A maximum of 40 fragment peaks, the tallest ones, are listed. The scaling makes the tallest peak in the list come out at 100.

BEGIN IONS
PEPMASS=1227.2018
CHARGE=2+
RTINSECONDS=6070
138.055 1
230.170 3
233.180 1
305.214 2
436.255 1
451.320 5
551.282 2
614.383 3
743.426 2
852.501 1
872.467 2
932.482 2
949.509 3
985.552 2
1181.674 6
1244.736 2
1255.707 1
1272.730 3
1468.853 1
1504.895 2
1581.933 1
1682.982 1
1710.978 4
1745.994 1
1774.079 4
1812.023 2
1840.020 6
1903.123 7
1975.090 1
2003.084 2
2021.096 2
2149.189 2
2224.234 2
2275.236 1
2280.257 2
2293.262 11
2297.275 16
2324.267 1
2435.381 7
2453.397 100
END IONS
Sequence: (+304.21)-MDELRPLIPVLEEYK(+304.21), 99%
Formula: C100[13C]14H187N21[15N]4O31S
Precursor error: -0.3 ppm
Bonds covered: 10 of 14
Source protein: Noelin (Olfm1, Q62609)
Residues the ladder does not order: L4-R5, P6-I8, P9-V10
Ion assignments:
mz,ion
451.320,y1 +K(+304.21)
614.383,y2 +Y
743.426,y3 +E
872.467,y4 +E
985.552,y5 +L
1181.674,y7 +PV
1504.895,y10 +PLI
1774.079,y12 +LR
1903.123,y13 +E
436.255,b1 +(+304.21)-M
551.282,b2 +D
949.509,b5 +ELR
1272.730,b8 +PLI
1468.853,b10 +PV
1581.933,b11 +L
1710.978,b12 +E
1840.020,b13 +E
2003.084,b14 +Y
932.482,b5-NH3
1255.707,b8-NH3
1244.736,a8
1682.982,a12
1812.023,a13
1975.090,a14
2453.397,prec
305.214,intact tag

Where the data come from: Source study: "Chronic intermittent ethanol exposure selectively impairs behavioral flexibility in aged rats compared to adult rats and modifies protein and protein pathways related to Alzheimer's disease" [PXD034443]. The sample was taken from Rattus norvegicus. Sample conditions: material: hippocampus; time: young adult (8 weeks old at start); tmt mix: ethanol gavage and water gavage rats; fraction: 8. Digestion of the proteins employed trypsin. Data were collected on Q Exactive HF.